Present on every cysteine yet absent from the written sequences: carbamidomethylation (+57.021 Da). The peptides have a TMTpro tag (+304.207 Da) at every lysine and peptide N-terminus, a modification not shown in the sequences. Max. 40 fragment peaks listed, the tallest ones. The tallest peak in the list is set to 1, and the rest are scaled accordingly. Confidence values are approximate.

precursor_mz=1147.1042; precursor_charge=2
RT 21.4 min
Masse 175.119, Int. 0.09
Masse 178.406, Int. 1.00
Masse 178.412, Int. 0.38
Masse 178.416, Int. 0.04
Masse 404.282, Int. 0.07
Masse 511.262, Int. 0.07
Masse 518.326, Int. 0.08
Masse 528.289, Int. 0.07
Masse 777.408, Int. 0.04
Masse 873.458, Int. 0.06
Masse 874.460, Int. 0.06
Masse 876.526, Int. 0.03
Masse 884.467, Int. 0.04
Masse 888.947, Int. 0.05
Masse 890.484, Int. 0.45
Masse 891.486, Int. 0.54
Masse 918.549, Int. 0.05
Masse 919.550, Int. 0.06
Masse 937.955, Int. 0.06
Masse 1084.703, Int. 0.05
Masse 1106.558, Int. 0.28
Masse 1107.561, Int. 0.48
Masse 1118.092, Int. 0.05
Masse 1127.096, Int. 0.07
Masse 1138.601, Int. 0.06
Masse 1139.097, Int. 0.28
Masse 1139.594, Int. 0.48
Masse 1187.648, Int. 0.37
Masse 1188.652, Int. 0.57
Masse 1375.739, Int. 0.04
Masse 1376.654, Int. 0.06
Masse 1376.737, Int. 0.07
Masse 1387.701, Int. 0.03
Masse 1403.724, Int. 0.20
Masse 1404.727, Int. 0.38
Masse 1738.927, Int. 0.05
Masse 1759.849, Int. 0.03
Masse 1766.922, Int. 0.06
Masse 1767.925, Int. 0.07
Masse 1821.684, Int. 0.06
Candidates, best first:
- VNPFRPGDSEPPPAPGAQR (high, 90%)
PTMs: only the fixed ones
Matched intensity: 26%
Source protein: Zyxin (ZYX, Q15942)
Residues the ladder does not order: P3-R5, P6-D8, S9-E10, P11-A14, P15-Q18
Identified fragments:
175.119  y1 +R
528.289  y5
890.484  y9
1106.558  y11 +SE
404.282  b1 +V
518.326  b2 +N
918.549  b5 +PFR
1187.648  b8 +PGD
1403.724  b10 +SE
511.262  y5-NH3
873.458  y9-NH3
874.460  b14-H2O(2+)

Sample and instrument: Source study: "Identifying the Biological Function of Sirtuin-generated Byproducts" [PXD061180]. The sample under study is from Homo sapiens. The study asks whether O-acetyl-ADP-ribose, a byproduct of sirtuin deacetylation, and related metabolites bind proteins. HCT116 cell lysates were treated with water or each metabolite, heated over a temperature gradient, and the soluble proteome was quantified in one TMTpro multiplex using a proteome integral solubility (PISA) assay. The runs are basic reversed-phase fractions of that single multiplex. Sample details: strain: HCT116; material: cell lysate; extract: soluble fraction after 48-58 °C heat gradient; multiplexed treatments: water control, O-acetyl-ADP-ribose, ADP-ribose, nicotinamide, NAD, AMP (1 mM each). The digest was prepared with trypsin. Mass spectrometer: Orbitrap Fusion Lumos. Fragmentation method: HCD.